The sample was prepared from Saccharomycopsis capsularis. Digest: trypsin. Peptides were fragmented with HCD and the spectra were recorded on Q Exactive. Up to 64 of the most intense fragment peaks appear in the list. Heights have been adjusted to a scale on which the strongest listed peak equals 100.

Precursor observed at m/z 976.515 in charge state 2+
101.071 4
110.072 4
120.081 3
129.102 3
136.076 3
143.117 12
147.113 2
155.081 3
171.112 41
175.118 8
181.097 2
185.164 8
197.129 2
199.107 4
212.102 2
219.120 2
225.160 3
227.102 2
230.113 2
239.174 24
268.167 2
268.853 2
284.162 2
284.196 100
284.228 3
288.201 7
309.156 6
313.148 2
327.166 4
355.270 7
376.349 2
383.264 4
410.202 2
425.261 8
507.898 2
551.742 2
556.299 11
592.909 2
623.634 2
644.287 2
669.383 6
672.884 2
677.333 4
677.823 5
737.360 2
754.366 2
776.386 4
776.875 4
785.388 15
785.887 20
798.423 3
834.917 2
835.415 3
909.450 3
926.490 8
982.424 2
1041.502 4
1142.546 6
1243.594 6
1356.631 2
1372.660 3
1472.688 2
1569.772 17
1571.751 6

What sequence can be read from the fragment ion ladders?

At charge 2+, a precursor m/z of 976.515 gives a neutral mass of 1951.015 Da.

The y ladder begins at 19.018 (water plus a proton) and is read from the C-terminus:
y1 175.118: +156.100 = R
y2 288.201: +113.083 = L/I
y3 425.261: +137.060 = H
y4 556.299: +131.038 = M
y5 669.383: +113.084 = L/I
y6 798.423: +129.040 = E
y7 926.490: +128.067 = Q
y8 1041.502: +115.012 = D
y9 1142.546: +101.044 = T
y10 1243.594: +101.048 = T
y? 1569.772: +326.178 = unidentified residues
End of the y ladder to MH+: 382.25 = unidentified residues

The b ladder begins at 1.007 (a proton) and is read from the N-terminus:
b2 171.112: +170.105 = a mass that would fit A + V, or G + L/I
b3 284.196: +113.084 = L/I
b4 383.264: +99.068 = V

Partial sequence: <gap 170.105>LV<gap 326.178>TTDQELMHLR. Any L could be I.

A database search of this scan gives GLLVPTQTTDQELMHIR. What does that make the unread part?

170.105 = GL (calculated 170.106)
326.178 = PTQ (calculated 326.159)
Peptide mass: 1951.020 Da (calculated).

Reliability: high
Peaks accounted for:
- immonium Q, 101.071
- immonium H, 110.072
- a2, 143.117
- b2, 171.112
- y1, 175.118
- internal PT-18, 181.097
- internal VP, 197.129
- internal PT, 199.107
- internal TQ-18, 212.102
- internal TQ, 230.113
- b3, 284.196
- y2, 288.201
- internal PTQ-18, 309.156
- internal PTQ, 327.166
- a4, 355.270
- b4, 383.264
- y3, 425.261
- y4, 556.299
- internal PTQTTD, 644.287
- y5, 669.383
- y11-18^2, 677.333
- y11-17^2, 677.823
- y13-18^2, 776.386
- y13-17^2, 776.875
- y13^2, 785.388
- y13^2 M+1, 785.887
- y6, 798.423
- y14^2, 834.917
- y14^2 M+1, 835.415
- y7-17, 909.450
- y7, 926.490
- y8, 1041.502
- y9, 1142.546
- y10, 1243.594
- y13, 1569.772